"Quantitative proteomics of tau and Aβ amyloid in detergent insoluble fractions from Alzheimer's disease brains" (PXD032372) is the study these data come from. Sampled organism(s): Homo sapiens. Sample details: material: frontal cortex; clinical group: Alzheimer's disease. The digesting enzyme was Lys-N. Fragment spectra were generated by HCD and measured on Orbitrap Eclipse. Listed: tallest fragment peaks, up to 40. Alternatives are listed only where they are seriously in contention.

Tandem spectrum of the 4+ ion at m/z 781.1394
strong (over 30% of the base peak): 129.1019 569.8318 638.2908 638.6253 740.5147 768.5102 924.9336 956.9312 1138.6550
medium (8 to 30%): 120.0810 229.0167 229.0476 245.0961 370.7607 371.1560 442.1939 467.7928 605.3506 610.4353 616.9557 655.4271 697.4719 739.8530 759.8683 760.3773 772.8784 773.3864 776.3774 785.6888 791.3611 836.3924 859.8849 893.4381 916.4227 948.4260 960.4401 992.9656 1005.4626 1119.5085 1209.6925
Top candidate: KRVIISAPSADAPM[Oxidation]FVM[Oxidation]GVNHEKYDNSL (0.90)
Calculated monoisotopic mass: 3120.5372 Da
Precursor mass error: -2.8 ppm
Matched intensity: 56%
Bond coverage: 7 of 27
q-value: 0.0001
Measured neutral mass: 3120.528 Da
Residues whose order the peaks leave open: K1-I5, P8-D11, P13-V19, H21-L28
Fragment annotation: imm(F) at 120.08; int PM[Oxidation] at 245.10; int PSAD at 371.16; int PSADA at 442.19; b9-18(2+) at 467.79; b11(2+) at 569.83; b12(2+) at 605.35; b5 at 610.44; b6 at 697.47; a7 at 740.51; b7 at 768.51; y16-64(2+) at 924.93; y16-17(2+) at 948.43; y16(2+) at 956.93; y8 at 1005.46; y9 at 1119.51; b11 at 1138.66; b12 at 1209.69